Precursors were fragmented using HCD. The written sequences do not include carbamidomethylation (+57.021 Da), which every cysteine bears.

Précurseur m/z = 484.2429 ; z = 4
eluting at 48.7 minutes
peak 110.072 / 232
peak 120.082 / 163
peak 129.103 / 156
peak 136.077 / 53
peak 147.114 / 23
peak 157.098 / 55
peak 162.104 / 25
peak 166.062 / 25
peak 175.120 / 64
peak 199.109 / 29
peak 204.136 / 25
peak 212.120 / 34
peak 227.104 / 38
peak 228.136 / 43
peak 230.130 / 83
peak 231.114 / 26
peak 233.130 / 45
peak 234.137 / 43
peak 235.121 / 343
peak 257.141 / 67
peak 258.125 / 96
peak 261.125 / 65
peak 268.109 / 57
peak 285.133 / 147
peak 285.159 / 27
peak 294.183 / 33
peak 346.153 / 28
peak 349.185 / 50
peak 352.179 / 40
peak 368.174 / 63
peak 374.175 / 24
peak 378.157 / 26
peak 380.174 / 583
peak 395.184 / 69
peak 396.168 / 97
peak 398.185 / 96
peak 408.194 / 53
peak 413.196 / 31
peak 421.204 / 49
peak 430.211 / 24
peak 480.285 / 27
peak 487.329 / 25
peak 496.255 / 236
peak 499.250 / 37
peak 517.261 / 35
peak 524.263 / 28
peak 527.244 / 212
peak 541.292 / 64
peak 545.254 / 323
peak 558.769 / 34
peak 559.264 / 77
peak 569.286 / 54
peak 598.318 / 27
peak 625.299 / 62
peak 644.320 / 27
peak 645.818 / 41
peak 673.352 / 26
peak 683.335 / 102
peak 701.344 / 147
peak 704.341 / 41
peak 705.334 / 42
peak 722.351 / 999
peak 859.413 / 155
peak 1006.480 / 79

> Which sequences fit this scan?
HPYFVGVQFHPEFSSR (0.99)

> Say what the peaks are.
y_6 722.351; b_3-H2O 380.174; b_2 235.121; b_4 545.254; y_4 496.255; Imm-H 110.072; b_4-H2O 527.244; Imm-F 120.082; int(VG-CO) 129.103; y_7 859.413; b_6 701.344; b_6-H2O 683.335; b_3 398.185; y_8 1006.480; y_9-NH3++ 559.264; int(PY) 261.125; y_1 175.120; y_5 625.299; int(VG) 157.098; int(PYF) 408.194; Imm-Y 136.077; y_3 349.185; y_7-H2O++ 421.204; int(PY-CO) 233.130; int(VQ) 228.136; y_11++ 645.818; y_6-H2O 704.341; int(PE) 227.104; a_4 517.261; y_9-H2O++ 558.769; int(QFH) 413.196; int(PE-CO) 199.109; b_5 644.320; int(GVQ) 285.159; a_6 673.352; y_7++ 430.211; int(PEF) 374.175

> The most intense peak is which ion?
m/z 722.351 = y_6; the last 6 residues (PEFSSR), charge 1+.

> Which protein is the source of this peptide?
CTP synthase 2 (CTPS2, Q9NRF8), residues 517 to 532.